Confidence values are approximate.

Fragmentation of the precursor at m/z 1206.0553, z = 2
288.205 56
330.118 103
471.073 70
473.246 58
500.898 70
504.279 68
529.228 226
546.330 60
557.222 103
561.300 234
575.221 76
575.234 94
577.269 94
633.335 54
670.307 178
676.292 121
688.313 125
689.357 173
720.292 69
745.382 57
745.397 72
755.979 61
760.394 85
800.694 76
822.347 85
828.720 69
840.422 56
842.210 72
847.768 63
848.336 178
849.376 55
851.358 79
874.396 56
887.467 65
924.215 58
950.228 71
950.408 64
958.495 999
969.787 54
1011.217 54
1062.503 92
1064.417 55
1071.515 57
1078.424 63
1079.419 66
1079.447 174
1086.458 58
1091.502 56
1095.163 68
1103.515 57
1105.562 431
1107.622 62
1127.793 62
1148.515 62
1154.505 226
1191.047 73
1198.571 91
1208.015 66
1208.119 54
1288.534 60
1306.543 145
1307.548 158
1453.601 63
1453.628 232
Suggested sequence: (cam)-VDSDTLC(cam)TEEVFPTAGAGTDLR [0.65]
Precursor neutral mass: 2410.096 Da
Assignments:
| m/z | ion |
|---|---|
| 288.205 | y2+ |
| 504.279 | y4+ |
| 561.300 | y5+ |
| 689.357 | y7+ |
| 760.394 | y8+ |
| 958.495 | y10+ |
| 1105.562 | y11+ |
| 575.234 | b5+ |
| 688.313 | b6+ |
| 848.336 | b7+ |
| 1078.424 | b9+ |
| 1306.543 | b11+ |
| 1453.628 | b12+ |
| 557.222 | b5-H2O+ |
| 670.307 | b6-H2O+ |
| 1288.534 | b11-H2O+ |
| 1079.419 | b9+ isotope |
| 1307.548 | b11+ isotope |

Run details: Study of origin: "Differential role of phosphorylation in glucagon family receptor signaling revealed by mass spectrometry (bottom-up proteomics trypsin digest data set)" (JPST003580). The origin of the sample is Homo sapiens. Recorded for this sample: strain: FreeStyle 293-F; material: cells; treatment: vehicle (DMSO); time: 10 min. Enzymatic digestion was performed using trypsin.